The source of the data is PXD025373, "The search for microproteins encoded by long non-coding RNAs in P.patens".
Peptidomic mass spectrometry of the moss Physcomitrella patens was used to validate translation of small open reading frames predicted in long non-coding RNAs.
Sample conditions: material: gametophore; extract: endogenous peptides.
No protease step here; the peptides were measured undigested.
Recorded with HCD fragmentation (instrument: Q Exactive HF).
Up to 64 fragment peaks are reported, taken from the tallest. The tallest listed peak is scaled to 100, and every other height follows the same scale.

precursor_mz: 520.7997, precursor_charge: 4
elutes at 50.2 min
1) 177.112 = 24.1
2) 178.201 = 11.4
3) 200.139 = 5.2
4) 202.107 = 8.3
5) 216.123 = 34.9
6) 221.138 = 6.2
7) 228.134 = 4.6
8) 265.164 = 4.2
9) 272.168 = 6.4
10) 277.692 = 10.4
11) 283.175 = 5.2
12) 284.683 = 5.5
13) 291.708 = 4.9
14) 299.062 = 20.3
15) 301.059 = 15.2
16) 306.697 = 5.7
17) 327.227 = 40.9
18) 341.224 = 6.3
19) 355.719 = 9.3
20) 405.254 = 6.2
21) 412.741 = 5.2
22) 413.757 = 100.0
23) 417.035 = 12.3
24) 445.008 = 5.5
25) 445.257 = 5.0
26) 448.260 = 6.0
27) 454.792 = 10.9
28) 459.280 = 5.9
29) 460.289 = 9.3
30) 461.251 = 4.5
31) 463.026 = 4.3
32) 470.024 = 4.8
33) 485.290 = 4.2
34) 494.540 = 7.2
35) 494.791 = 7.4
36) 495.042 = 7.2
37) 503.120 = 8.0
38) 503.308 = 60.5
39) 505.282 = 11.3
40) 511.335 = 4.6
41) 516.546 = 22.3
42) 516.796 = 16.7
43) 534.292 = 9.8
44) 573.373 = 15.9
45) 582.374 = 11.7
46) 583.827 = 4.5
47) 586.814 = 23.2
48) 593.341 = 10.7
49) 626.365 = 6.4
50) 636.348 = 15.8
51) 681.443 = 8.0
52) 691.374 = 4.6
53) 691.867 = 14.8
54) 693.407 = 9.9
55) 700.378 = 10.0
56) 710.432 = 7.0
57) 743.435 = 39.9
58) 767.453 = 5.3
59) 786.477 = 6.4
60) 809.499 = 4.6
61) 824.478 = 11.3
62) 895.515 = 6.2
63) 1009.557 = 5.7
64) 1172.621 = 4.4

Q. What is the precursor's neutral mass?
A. M = (m/z − 1.00728) × 4 = 2079.170 Da.

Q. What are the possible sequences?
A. (ac)-ARKLAVQVYNAGGHLRVVS (prob. 99%)

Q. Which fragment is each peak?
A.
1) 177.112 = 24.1 ?
2) 178.201 = 11.4 ?
3) 200.139 = 5.2 ?
4) 202.107 = 8.3 ?
5) 216.123 = 34.9 ?
6) 221.138 = 6.2 ?
7) 228.134 = 4.6 ?
8) 265.164 = 4.2 ?
9) 272.168 = 6.4 ?
10) 277.692 = 10.4 ?
11) 283.175 = 5.2 b5-NH3++
12) 284.683 = 5.5 ?
13) 291.708 = 4.9 ?
14) 299.062 = 20.3 ?
15) 301.059 = 15.2 ?
16) 306.697 = 5.7 ?
17) 327.227 = 40.9 ?
18) 341.224 = 6.3 b6++
19) 355.719 = 9.3 y6++
20) 405.254 = 6.2 b7++
21) 412.741 = 5.2 y8++
22) 413.757 = 100.0 ?
23) 417.035 = 12.3 ?
24) 445.008 = 5.5 ?
25) 445.257 = 5.0 ?
26) 448.260 = 6.0 y9++
27) 454.792 = 10.9 b8++
28) 459.280 = 5.9 ?
29) 460.289 = 9.3 y4
30) 461.251 = 4.5 ?
31) 463.026 = 4.3 ?
32) 470.024 = 4.8 ?
33) 485.290 = 4.2 ?
34) 494.540 = 7.2 ?
35) 494.791 = 7.4 ?
36) 495.042 = 7.2 ?
37) 503.120 = 8.0 ?
38) 503.308 = 60.5 ?
39) 505.282 = 11.3 y10++
40) 511.335 = 4.6 b4
41) 516.546 = 22.3 parent-NH3++++
42) 516.796 = 16.7 parent-NH3++++ iso1
43) 534.292 = 9.8 ?
44) 573.373 = 15.9 y5
45) 582.374 = 11.7 b5
46) 583.827 = 4.5 ?
47) 586.814 = 23.2 y11++
48) 593.341 = 10.7 b10++
49) 626.365 = 6.4 ?
50) 636.348 = 15.8 y12++
51) 681.443 = 8.0 b6
52) 691.374 = 4.6 y13-H2O++
53) 691.867 = 14.8 y13-NH3++
54) 693.407 = 9.9 y6-NH3
55) 700.378 = 10.0 y13++
56) 710.432 = 7.0 y6
57) 743.435 = 39.9 ?
58) 767.453 = 5.3 y7
59) 786.477 = 6.4 ?
60) 809.499 = 4.6 b7
61) 824.478 = 11.3 y8
62) 895.515 = 6.2 y9
63) 1009.557 = 5.7 y10
64) 1172.621 = 4.4 y11

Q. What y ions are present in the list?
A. y4, y5, y6, y7, y8, y9, y10, y11, y12 and y13.

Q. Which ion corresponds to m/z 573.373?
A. That's y5 at m/z 573.373, in other words the last 5 residues (LRVVS), charge 1+.

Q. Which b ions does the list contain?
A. b4, b5, b6, b7, b8 and b10.